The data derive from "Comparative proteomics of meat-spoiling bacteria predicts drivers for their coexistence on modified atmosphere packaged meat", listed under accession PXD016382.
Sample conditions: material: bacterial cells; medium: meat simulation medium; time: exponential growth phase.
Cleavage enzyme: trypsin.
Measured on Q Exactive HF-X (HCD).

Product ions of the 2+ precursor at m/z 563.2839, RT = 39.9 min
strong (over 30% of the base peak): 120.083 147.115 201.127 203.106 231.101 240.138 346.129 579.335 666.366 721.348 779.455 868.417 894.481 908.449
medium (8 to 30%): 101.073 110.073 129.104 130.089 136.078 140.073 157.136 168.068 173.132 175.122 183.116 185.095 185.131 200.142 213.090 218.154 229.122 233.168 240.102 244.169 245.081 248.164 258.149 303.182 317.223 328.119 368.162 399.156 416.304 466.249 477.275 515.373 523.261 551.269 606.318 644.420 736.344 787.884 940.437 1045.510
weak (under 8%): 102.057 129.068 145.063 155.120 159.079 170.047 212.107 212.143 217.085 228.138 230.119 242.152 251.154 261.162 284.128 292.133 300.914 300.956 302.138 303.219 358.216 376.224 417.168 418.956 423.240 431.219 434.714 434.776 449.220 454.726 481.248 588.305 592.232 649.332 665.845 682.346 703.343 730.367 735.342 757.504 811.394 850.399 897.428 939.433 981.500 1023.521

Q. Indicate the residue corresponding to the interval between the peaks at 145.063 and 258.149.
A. The gap equals 113.086 and corresponds to leucine or isoleucine (L/I), which has a residue mass of 113.084.

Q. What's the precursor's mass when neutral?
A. The m/z less the proton mass (1.00728), all multiplied by 2, is 1124.553 Da.

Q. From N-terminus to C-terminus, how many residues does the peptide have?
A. Length: 10 residues.

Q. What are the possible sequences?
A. GSLFDETQTK (0.99)

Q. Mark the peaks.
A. y6 (721.348), y7 (868.417), int(DET) (346.129), b3-H2O (240.138), Imm-F (120.083), y1 (147.115), y1-H2O (129.104), y5 (606.318), b3 (258.149), int(DET-H2O) (328.119), y1-NH3 (130.089), y4 (477.275), y2 (248.164), Imm-Q (101.073), Imm-E (102.057), y7-H2O (850.399), b2 (145.063), y6-H2O (703.343), y8 (981.500), y3 (376.224), y7 2+ (434.714), y5-H2O (588.305), y3-H2O (358.216)